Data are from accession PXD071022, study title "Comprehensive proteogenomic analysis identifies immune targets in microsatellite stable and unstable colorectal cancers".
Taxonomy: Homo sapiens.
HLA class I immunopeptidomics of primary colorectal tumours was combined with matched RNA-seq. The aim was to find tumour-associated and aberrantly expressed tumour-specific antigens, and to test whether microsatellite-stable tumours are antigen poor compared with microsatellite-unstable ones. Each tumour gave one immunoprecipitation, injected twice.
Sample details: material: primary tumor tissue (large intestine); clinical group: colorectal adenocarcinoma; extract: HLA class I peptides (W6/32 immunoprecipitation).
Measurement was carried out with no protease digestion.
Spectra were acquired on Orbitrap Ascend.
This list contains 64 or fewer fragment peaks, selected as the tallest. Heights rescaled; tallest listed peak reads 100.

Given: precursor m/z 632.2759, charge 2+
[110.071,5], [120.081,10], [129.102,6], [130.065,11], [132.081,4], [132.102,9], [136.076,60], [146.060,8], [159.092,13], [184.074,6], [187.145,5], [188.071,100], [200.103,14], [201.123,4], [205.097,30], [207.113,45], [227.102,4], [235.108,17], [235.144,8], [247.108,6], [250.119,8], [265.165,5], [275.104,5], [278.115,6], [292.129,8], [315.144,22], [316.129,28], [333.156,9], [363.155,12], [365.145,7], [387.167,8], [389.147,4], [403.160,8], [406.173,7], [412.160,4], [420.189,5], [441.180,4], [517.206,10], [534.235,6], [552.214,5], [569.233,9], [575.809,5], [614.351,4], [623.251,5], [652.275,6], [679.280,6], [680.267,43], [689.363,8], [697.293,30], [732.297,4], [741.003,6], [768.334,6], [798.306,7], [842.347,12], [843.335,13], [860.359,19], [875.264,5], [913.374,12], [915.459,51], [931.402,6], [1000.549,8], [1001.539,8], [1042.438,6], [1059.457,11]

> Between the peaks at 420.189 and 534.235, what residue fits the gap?
Gap of 114.046 observed, consistent with residue mass 114.043 for asparagine (N).

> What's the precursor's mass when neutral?
The calculation (m/z − 1.00728) × 2 returns 1262.537 Da.

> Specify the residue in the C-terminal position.
W, tryptophan.

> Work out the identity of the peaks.
136.08 (Imm-Y); 207.11 (int. YA-CO); 680.27 (b5-NH3); 205.10 (y1); 697.29 (b5); 316.13 (y2-NH3); 315.14 (y2-H2O); 860.36 (b6); 235.11 (int. YA); 200.10 (int. AQ); 159.09 (Imm-W); 843.34 (b6-NH3); 913.37 (b7-H2O); 842.35 (b6-H2O); 1059.46 (b8); 517.21 (b4-NH3); 333.16 (y2); 569.23 (int. YQNY); 250.12 (int. NY-CO); 403.16 (b3-NH3); 387.17 (y3-NH3); 292.13 (b2); 406.17 (int. YQN); 679.28 (b5-H2O); 931.40 (b7); 1042.44 (b8-NH3); 278.12 (int. NY); 534.24 (b4); 275.10 (b2-NH3); 420.19 (b3); 441.18 (int. NYY)

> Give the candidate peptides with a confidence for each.
QYQNYYAQW, 99%

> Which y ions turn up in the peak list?
y1 and y2.

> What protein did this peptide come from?
tRNA selenocysteine 1-associated protein 1 (TRNAU1AP, Q9NX07), residues 199 to 207.

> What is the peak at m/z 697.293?
Ion b5 is the peak at m/z 697.293: the first 5 residues (QYQNY), charge 1+.

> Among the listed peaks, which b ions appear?
b2, b3, b4, b5, b6, b7 and b8.